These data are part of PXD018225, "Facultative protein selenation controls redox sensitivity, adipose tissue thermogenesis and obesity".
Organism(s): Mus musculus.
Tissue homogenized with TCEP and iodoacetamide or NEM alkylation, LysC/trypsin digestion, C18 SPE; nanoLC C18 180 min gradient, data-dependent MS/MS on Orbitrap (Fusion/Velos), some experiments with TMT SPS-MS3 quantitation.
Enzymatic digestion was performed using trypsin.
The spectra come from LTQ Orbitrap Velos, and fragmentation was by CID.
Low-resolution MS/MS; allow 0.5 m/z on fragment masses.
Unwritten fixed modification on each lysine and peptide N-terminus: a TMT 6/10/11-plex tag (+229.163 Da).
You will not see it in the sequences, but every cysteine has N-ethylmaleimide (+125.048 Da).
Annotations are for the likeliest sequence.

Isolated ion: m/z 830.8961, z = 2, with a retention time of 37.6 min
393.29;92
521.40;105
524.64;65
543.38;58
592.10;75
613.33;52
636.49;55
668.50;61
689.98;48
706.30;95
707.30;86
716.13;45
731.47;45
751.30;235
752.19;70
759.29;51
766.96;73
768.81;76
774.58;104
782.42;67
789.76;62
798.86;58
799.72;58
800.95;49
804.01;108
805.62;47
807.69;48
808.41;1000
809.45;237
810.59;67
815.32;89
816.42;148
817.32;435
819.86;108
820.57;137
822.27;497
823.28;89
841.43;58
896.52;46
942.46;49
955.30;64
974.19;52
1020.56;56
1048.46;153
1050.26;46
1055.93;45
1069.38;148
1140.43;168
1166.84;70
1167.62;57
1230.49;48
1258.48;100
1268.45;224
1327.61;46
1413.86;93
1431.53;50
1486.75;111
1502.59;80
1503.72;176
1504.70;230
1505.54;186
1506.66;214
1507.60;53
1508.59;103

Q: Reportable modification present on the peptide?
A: No modifications to list.

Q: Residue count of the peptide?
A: 10 residues in total.

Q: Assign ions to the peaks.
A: 393.29 [b1] | 521.40 [b2] | 592.10 [b3] | 613.33 [y4] | 706.30 [b4] | 820.57 [b5] | 822.27 [p-H2O++] | 841.43 [y5] | 955.30 [y6] | 1048.46 [b6] | 1069.38 [y7] | 1140.43 [y8] | 1230.49 [a8] | 1258.48 [b8] | 1268.45 [y9] | 1486.75 [b9]

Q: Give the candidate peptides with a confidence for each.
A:
- YQANNCPICR (0.99)

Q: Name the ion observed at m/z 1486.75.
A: m/z 1486.75 is assigned as b9, that is, the first 9 residues (YQANNCPIC), charge 1+.

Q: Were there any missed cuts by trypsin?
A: Zero missed sites.

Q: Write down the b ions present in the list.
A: b1, b2, b3, b4, b5, b6, b8 and b9.